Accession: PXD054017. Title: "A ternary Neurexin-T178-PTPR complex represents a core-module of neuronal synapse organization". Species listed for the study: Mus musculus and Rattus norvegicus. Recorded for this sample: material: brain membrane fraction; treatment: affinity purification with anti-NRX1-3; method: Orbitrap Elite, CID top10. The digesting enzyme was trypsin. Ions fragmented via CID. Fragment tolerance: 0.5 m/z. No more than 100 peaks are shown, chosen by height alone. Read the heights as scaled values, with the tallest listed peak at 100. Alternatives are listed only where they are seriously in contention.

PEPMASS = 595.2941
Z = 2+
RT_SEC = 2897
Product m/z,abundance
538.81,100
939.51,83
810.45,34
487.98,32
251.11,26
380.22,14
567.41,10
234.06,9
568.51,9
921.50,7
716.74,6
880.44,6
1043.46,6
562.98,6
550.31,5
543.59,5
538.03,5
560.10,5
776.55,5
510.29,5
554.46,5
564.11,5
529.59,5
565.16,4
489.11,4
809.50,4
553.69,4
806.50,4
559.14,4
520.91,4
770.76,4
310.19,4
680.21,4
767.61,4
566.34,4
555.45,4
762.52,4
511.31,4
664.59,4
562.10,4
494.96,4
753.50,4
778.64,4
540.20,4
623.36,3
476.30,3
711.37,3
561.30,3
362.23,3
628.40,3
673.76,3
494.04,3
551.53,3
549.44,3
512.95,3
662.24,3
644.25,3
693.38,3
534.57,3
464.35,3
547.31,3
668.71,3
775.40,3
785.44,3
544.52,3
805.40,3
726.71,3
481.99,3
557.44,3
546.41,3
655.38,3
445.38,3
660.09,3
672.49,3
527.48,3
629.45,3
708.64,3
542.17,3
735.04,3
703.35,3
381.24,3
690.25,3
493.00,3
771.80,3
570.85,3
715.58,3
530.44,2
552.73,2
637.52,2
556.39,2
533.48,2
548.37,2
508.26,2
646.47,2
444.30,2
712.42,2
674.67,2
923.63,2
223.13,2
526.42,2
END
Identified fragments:
b2-NH3 234.06
b2 251.11
y2 310.19
b3-H2O 362.23
b3 380.22
y8(2+) 538.81
y4-NH3 550.31
y4 567.41
b5 623.36
b6 809.50
y6 810.45
b7 880.44
y7 939.51
b8 1043.46
Sequence: IHEGWWAYK
Estimated confidence: very high, 99%
Modifications: none
Molecular formula: C59H76N14O13
Error: +1.7 ppm
Backbone bonds with an ion: 7 of 8
Precursor neutral mass: 1188.574 Da
Stretches of unproven order: G4-W5